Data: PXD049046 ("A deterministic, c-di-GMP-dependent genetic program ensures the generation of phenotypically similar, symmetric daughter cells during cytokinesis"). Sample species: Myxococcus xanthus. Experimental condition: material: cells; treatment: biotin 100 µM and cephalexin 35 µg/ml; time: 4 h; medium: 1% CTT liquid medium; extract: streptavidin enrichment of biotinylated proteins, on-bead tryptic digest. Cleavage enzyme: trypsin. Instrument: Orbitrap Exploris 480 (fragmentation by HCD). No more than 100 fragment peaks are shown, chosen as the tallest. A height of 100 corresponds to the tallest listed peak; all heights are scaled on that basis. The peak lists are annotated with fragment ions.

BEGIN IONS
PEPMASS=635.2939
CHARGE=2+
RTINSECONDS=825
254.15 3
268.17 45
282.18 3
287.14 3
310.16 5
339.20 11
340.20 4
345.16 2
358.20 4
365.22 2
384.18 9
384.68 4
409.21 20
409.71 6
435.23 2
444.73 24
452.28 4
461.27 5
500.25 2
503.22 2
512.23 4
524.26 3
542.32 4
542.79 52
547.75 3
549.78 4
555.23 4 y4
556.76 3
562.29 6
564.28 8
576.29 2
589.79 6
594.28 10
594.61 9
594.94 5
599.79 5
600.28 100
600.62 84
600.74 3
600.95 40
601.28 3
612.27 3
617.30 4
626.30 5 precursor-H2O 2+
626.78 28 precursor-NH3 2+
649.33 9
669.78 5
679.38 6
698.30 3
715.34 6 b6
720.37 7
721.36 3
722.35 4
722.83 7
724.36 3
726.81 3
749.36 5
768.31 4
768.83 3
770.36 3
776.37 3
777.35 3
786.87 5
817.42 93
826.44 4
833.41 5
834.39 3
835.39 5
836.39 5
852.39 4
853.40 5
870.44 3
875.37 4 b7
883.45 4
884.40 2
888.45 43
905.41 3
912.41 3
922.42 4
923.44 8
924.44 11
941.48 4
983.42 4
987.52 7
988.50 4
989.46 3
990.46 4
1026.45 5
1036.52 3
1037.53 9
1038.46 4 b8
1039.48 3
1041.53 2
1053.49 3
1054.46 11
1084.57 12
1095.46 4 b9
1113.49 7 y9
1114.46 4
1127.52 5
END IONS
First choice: RGIC(cam)VEC(cam)YGR - high, 90%
Mods: carbamidomethylation on C4 and carbamidomethylation on C7
Calculated mass: 1268.5754 Da
Intensity explained: 6%
Bond coverage: 5 of 9
Precursor neutral mass: 1268.573 Da
Probable co-eluting peptide: AIPVAPASGATASR [z=2] - b3 282.18, b5 452.28, y6 562.29, y7 649.33, y9 817.42, y10 888.45, y12 1084.57